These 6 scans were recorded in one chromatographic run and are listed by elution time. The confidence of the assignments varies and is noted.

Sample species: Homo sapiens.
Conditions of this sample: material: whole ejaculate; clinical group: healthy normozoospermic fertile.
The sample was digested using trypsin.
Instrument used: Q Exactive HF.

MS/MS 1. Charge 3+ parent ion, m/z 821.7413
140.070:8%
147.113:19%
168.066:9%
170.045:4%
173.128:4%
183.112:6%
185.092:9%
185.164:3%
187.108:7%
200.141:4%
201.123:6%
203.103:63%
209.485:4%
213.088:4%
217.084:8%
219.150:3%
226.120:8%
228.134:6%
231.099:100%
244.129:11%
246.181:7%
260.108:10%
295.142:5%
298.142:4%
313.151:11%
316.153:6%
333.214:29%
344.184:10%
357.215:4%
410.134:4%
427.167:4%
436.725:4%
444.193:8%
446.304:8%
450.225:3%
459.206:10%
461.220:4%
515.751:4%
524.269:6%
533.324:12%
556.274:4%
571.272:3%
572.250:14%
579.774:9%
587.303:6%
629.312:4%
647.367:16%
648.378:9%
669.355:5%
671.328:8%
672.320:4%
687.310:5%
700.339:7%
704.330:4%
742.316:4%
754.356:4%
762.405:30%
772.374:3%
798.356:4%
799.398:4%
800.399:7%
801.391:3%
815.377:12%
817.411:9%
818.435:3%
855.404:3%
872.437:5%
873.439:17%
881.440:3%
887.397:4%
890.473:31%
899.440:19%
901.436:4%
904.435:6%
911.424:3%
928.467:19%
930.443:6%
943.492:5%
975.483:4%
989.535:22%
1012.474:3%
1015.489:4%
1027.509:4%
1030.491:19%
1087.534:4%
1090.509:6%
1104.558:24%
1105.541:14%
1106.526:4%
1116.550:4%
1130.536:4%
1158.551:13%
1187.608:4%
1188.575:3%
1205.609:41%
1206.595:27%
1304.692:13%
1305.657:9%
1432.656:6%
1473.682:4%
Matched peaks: none
Proposed sequence: no reliable match

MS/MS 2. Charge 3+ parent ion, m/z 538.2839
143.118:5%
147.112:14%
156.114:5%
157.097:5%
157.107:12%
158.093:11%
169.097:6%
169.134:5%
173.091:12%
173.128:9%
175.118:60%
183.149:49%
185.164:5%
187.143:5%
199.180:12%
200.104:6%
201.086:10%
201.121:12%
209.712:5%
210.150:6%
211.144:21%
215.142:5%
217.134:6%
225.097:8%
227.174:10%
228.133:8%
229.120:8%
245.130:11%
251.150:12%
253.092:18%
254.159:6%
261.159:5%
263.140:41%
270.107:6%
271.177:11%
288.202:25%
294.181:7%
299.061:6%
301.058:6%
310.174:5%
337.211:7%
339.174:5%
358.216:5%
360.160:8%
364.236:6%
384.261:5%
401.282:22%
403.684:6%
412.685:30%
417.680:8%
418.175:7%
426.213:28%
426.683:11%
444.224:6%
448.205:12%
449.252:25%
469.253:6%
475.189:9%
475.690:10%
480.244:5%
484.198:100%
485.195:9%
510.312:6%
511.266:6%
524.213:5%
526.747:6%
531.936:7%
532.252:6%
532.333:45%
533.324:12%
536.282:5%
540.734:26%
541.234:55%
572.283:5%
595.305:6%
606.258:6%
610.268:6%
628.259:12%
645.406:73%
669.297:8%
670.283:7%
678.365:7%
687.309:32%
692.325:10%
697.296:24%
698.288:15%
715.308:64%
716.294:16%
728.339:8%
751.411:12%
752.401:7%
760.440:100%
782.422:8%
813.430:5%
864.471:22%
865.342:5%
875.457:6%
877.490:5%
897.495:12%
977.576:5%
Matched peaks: none
Proposed sequence: none found

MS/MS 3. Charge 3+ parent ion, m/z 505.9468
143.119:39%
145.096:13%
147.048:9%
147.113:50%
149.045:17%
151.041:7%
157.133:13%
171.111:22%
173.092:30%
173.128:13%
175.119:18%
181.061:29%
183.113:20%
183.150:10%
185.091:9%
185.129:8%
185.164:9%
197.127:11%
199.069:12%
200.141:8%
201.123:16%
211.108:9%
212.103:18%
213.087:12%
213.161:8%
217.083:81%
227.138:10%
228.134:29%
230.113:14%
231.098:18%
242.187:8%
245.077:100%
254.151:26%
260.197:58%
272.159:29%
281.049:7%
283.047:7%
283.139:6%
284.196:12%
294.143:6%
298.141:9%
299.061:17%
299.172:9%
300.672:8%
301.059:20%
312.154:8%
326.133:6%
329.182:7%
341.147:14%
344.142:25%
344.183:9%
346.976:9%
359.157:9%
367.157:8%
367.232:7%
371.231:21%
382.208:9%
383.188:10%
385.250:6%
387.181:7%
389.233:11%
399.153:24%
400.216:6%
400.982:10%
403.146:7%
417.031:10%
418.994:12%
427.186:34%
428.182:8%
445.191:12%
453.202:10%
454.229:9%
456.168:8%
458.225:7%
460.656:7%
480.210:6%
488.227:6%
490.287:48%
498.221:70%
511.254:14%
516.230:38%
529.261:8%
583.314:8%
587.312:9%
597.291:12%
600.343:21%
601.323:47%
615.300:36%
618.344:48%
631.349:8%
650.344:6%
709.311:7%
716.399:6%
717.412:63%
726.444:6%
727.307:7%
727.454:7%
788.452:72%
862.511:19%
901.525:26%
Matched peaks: none
Proposed sequence: no confident match

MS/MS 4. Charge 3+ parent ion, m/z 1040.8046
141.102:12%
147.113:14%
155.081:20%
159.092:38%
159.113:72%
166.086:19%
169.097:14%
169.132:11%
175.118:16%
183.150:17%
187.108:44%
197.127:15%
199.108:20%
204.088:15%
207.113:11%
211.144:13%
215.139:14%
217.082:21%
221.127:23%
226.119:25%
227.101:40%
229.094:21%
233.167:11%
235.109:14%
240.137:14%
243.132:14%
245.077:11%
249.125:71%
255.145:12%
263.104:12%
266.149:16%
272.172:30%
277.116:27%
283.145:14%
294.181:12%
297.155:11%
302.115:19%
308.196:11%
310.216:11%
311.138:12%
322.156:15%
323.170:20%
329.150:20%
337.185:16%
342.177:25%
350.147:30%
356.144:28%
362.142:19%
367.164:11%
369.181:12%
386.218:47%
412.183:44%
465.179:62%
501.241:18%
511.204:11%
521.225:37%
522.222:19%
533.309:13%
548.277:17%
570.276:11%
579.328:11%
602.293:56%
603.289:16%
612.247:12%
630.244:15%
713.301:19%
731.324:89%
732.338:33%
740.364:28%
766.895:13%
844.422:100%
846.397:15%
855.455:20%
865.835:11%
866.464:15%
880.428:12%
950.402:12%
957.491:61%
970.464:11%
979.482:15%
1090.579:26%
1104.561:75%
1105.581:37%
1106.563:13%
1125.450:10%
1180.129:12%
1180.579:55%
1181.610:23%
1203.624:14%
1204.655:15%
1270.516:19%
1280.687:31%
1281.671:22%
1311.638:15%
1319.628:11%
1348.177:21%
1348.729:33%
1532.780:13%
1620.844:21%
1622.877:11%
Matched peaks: none
Proposed sequence: none found

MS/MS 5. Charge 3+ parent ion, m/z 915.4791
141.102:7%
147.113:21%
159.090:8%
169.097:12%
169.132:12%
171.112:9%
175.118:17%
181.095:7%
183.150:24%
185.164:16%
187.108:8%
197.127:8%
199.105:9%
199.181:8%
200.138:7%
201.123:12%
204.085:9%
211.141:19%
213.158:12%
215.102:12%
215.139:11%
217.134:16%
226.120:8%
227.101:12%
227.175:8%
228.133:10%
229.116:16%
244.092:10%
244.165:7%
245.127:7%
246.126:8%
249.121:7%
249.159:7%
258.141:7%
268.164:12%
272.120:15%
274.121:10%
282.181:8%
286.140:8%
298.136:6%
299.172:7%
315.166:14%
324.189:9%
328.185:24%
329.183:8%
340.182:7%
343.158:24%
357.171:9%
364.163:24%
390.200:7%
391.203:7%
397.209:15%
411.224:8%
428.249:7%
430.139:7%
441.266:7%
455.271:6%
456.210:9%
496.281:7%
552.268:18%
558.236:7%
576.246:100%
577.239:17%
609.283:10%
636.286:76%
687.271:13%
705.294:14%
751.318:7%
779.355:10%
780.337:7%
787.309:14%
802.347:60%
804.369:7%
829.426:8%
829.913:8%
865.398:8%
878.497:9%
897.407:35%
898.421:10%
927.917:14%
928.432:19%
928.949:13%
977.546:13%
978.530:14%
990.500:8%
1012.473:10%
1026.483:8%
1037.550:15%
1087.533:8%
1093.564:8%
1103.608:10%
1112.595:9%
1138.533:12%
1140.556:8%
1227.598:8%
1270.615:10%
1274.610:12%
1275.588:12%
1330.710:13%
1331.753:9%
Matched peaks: none
Proposed sequence: unknown

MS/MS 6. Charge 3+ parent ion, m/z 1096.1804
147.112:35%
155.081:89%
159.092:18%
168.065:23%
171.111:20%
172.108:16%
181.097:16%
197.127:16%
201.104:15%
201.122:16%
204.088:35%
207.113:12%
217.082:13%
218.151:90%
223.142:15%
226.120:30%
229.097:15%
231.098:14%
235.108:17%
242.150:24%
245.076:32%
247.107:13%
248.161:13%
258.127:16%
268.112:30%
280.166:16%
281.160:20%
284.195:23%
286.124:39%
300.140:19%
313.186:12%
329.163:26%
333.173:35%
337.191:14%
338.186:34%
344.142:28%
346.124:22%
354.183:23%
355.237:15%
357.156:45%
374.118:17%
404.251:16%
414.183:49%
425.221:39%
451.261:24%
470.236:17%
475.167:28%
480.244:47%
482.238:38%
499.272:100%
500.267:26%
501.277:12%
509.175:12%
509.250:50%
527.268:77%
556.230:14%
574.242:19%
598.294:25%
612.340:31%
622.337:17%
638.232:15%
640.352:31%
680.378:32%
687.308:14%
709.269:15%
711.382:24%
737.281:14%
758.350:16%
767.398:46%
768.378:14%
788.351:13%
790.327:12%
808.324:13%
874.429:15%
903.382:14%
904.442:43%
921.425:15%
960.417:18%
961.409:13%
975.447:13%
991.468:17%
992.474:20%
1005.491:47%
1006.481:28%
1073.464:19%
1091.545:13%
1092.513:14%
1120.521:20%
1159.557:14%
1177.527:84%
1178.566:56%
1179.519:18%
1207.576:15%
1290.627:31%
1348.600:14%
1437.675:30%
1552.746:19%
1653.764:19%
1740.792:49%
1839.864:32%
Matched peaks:
- y1+ +K, 147.11
- y2+ +A, 218.15
- y3+ +D, 333.17
- y4+ +F, 480.24
- y7+ +SSI, 767.40
- y8+ +H, 904.44
- y9+ +T, 1005.49
- y10+ +D, 1120.52
- y11+ +G, 1177.53
- y12+ +L, 1290.63
- y13+ +F, 1437.68
- y14+ +D, 1552.75
- y15+ +T, 1653.76
- y16+ +S, 1740.79
- y17+ +V, 1839.86
- b2+ +GP, 155.08
- b3+ +M, 286.12
- b4+ +A, 357.16
- b5+ +G, 414.18
- b6+ +I, 527.27
- b7+ +L, 640.35
- b8+ +A, 711.38
- b13+, 1348.60
- y2-NH3+, 201.12
- y11-H2O+, 1159.56
- b3-H2O+, 268.11
- b6-H2O+, 509.25
- b7-H2O+, 622.34
- a3+, 258.13
- a4+, 329.16
- internal GI, 171.11
- internal PM-CO, 201.10
- internal AY-CO, 207.11
- internal TD, 217.08
- internal PM, 229.10
- internal TE, 231.10
- internal AY, 235.11
- internal AGI, 242.15
- internal ED, 245.08
- internal GIL, 284.20
- internal DEV, 344.14
- internal TED, 346.12
- internal EDE, 374.12
- internal TEDE, 475.17
Proposed sequence: GPMAGILAYTEDEVVSTDFLGDTHSSIFDAK, probability 0.90